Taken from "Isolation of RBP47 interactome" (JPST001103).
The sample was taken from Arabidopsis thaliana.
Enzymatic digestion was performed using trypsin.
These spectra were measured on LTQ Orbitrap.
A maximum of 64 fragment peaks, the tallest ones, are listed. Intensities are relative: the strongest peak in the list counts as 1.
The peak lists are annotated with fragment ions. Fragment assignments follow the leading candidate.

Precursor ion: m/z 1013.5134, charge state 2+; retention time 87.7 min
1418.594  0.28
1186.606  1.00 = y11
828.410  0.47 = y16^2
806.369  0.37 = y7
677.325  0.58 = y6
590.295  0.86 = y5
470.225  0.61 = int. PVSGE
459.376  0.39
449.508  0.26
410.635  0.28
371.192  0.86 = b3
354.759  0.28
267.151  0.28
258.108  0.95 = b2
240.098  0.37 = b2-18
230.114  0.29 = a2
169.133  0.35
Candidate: QELPVSGEPLAVESPMTNK [90%]
Modified residues: none
Mass error: +1.7 ppm
Explained intensity: 75%
Cleavages seen: 6 of 18
Observed mass: 2025.012 Da